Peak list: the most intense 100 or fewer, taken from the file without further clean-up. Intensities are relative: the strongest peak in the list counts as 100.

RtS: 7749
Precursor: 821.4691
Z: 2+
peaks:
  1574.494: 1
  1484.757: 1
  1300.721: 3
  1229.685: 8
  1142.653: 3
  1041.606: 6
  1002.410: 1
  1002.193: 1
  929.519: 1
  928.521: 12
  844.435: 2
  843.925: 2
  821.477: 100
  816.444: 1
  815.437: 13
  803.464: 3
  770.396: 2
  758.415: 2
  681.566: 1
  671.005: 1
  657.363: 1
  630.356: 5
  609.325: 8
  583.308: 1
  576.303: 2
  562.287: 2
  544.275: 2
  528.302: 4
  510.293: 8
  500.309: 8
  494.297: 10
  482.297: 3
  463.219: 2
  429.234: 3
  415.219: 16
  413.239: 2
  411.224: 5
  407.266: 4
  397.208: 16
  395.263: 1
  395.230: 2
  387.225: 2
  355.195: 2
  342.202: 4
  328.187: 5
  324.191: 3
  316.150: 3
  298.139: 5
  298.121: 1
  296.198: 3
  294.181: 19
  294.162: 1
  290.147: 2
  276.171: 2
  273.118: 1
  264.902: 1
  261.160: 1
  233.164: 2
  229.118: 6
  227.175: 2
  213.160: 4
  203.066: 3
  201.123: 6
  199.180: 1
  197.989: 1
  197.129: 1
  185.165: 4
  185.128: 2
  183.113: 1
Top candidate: EVLASTIIGQGAVIDR
Confidence: 0.90
Not ruled out: -
PTMs: none; Molecular formula: C71H124N20O24; Calculated mass: 1640.9097 Da; Mass error: +8.5 ppm; Bond coverage: 10 of 15; Protein match: Magnesium chelatase, subunit I, putative (CT0063, Q8KGA5); Organism: Chlorobaculum tepidum
Fragment matches: a2+ 201.12, b2+ 229.12, y2-NH3+ 273.12, y2+ 290.15, b3-H2O+ 324.19, int. VID 328.19, b3+ 342.20, b4-H2O+ 395.23, b4+ 413.24, b6-H2O+ 583.31, y6+ 630.36, y7+ 758.42, y8+ 815.44, y8+ M+1 816.44, y9+ 928.52, y9+ M+1 929.52, y10+ 1041.61, y11+ 1142.65, y12+ 1229.69, y13+ 1300.72

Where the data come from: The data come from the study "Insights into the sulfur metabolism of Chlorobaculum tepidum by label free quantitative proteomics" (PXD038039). Material from Chlorobaculum tepidum TLS was analysed. The sample: material: whole cell lysate; time: 20 hours post incubation. enzyme=trypsin. The data were collected using HCD fragmentation.